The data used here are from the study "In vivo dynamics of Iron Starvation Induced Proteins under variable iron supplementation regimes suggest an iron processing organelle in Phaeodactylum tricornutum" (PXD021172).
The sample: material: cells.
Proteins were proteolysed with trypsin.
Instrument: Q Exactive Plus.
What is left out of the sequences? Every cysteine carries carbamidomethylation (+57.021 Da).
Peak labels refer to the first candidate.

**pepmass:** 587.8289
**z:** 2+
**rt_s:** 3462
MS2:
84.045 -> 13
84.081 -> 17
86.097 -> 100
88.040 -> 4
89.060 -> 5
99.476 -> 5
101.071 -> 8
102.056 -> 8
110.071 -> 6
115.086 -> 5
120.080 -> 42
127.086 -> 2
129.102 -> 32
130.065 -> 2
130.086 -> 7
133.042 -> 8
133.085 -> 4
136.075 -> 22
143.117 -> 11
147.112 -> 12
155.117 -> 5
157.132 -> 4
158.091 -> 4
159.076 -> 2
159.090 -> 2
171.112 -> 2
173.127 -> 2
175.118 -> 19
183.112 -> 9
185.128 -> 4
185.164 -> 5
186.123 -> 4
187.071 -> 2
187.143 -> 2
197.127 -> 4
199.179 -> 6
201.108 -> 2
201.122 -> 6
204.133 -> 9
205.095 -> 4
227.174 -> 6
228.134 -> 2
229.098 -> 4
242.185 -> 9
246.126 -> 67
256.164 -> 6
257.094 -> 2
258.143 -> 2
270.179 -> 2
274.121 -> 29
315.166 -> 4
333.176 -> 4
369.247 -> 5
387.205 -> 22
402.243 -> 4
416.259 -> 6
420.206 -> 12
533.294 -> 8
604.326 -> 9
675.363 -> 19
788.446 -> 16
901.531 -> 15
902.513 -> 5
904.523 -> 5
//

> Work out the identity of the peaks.
147.11 y1 +K
204.13 y2 +G
333.18 y3 +E
420.21 y4 +S
533.29 y5 +L
604.33 y6 +A
675.36 y7 +A
788.45 y8 +L
901.53 y9 +L
274.12 b2 +CL
387.21 b3 +L
129.10 y1-H2O
130.09 y1-NH3
186.12 y2-H2O
315.17 y3-H2O
258.14 y5-H2O++
133.04 a1
246.13 a2
157.13 LA-CO internal
159.08 EG-CO internal
173.13 LS-CO internal
183.11 LS-H2O internal
185.13 LA internal
187.07 EG internal
199.18 LL-CO internal
201.12 LS internal
227.17 LL internal
256.16 LAA internal
369.25 LLAA internal
84.05 imm. E-H2O
84.08 imm. K-NH3
86.10 imm. L/I

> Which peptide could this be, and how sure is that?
{"CLLLAALSEGK": "very high"}

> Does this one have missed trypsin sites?
None were missed.

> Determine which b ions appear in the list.
b2 and b3.